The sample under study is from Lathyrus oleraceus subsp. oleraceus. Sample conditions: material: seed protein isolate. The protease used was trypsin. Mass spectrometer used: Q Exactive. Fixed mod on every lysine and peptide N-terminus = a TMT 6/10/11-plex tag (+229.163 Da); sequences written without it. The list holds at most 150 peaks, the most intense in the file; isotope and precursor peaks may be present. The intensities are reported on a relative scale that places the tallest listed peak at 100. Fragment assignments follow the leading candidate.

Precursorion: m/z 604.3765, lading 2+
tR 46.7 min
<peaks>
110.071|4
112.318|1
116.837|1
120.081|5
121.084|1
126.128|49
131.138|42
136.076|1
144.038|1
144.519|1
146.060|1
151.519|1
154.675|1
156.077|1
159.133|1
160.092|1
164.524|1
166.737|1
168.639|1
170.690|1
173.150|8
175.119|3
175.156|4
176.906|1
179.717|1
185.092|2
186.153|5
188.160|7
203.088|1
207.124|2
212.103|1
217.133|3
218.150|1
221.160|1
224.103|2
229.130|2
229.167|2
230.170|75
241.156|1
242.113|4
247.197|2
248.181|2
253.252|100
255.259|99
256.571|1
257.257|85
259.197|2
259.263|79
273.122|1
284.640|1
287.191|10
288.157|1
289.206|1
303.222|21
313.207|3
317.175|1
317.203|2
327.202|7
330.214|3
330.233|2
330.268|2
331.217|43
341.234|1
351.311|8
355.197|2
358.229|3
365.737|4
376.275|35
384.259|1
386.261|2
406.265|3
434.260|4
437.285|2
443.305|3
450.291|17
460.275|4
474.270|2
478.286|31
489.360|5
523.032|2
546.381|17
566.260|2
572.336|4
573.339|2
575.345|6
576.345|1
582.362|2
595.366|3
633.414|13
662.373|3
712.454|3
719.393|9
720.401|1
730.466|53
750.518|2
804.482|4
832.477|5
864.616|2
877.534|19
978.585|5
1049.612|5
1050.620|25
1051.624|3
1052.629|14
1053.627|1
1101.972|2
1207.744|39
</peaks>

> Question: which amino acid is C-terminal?
K, lysine.

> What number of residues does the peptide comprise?
7 residues long.

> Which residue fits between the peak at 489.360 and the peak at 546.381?
A difference of 57.021 is observed; it matches glycine (G), residue mass 57.021.

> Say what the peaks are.
120.08: imm F, 121.08: imm F M+1, 126.13: tag reporter, 131.14: tag reporter, 224.10: internal PSG-H2O, 230.17: whole tag, 242.11: internal PSG, 303.22: a(1), 331.22: b(1), 355.20: internal PSGI, 365.74: y(5)²⁺, 376.28: y(1), 450.29: a(2), 460.28: b(2)-H2O, 478.29: b(2), 489.36: y(2), 546.38: y(3), 595.37: precursor-H2O²⁺, 633.41: y(4), 662.37: b(4), 712.45: y(5)-H2O, 719.39: b(5), 720.40: b(5) M+1, 730.47: y(5), 804.48: a(6), 832.48: b(6), 877.53: y(6), 1207.74: precursor

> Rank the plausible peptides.
TFPSGIK
Reliability: 99%

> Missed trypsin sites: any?
Zero.